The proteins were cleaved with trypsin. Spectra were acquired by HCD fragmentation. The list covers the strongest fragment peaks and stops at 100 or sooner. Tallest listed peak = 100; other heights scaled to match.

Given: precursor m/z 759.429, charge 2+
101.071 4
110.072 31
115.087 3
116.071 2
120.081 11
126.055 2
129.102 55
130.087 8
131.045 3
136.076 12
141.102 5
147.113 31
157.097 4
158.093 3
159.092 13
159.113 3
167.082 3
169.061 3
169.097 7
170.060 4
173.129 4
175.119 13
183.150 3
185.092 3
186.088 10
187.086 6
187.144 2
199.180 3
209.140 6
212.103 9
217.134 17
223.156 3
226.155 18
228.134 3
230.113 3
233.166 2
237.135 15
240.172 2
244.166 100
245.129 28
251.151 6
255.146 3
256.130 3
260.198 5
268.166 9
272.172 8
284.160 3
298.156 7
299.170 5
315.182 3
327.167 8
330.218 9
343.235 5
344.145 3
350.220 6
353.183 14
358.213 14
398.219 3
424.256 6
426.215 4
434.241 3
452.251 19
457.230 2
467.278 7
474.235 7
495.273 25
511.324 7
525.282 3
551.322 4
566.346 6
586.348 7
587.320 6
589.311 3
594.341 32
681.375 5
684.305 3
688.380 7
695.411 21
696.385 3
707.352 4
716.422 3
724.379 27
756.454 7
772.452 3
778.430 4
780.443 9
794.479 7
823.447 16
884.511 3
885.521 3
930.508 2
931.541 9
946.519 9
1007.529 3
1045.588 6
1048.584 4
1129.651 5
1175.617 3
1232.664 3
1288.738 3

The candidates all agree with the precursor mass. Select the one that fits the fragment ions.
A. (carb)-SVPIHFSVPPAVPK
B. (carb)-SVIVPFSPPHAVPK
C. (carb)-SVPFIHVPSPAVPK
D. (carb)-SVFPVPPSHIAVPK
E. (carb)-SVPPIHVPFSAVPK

C, (carb)-SVPFIHVPSPAVPK. For the b and y ions, the match counts are 12 for A, 8 for B, 17 for C, 8 for D and 8 for E.

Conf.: 0.99
Ions assigned:
immonium H	110.072
immonium F	120.081
y_1-H2O	129.102
y_1-NH3	130.087
b_1	131.045
y_1	147.113
b_2-H2O	212.103
y_2-H2O	226.155
b_2	230.113
y_2	244.166
int SPA	256.130
int PAV	268.166
int VPS	284.160
a_3	299.170
b_3	327.167
y_3	343.235
int IHV	350.220
int PSPA	353.183
int PFI	358.213
int FIH	398.219
int PSPAV	452.251
b_4	474.235
int PFIH	495.273
y_5	511.324
b_5	587.320
int PFIHV	594.341
y_7	695.411
a_6	696.385
b_6	724.379
y_8	794.479
b_7	823.447
y_9	931.541
b_9	1007.529
b_11	1175.617
y_12	1288.738